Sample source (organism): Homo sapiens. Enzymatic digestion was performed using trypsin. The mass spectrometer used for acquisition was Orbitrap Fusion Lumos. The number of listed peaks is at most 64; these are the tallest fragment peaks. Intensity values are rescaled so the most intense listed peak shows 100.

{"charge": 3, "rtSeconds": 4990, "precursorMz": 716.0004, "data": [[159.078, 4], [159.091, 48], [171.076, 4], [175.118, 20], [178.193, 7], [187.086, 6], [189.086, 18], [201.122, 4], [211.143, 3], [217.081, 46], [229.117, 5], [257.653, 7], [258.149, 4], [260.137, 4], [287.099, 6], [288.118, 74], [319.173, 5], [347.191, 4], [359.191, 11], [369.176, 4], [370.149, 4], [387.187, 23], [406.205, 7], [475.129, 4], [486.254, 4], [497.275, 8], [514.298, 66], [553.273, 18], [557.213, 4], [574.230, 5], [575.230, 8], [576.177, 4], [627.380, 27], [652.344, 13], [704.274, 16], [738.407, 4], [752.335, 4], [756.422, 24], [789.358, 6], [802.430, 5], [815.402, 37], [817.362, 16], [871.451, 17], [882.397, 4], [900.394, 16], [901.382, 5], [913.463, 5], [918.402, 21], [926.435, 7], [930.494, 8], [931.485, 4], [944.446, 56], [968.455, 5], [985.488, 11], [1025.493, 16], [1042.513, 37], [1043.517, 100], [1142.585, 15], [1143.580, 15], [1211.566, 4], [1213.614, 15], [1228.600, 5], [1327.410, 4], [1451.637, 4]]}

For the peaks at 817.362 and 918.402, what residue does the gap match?
The gap amounts to 101.040; the matching residue is threonine (T) at residue mass 101.048.

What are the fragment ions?
y1 +R: 175.118
y4 +PIE: 514.298
y4^2: 257.653
y5 +L: 627.380
y6 +E: 756.422
y7 +D: 871.451
y8 +N: 985.488
y9 +G: 1042.513
y10 +W: 1228.600
b5: 575.230
b5^2: 288.118
b6 +E: 704.274
b7 +I: 817.362
b8 +T: 918.402
y4-NH3: 497.275
y6-H2O: 738.407
y9-NH3: 1025.493
y10-NH3: 1211.566
b5-H2O: 557.213
b8-H2O: 900.394
b8-NH3: 901.382
a7: 789.358
LP internal: 211.143
GND internal: 287.099
DDDE internal: 475.129
W immonium: 159.091

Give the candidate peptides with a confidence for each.
KTDDDEITWGNDELPIER
Confidence in the match: almost certain, 99%
Runners-up: n/a
Probable second peptide in the scan: SEAVVEYVFSGSR (2+, m/z 715.35): b2 217.081, y3 319.173, b4 387.187, y4 406.205, b5 486.254, y5 553.273, y6 652.344, y7 815.402, y8 944.446, y9 1043.517, y10 1142.585, y11 1213.614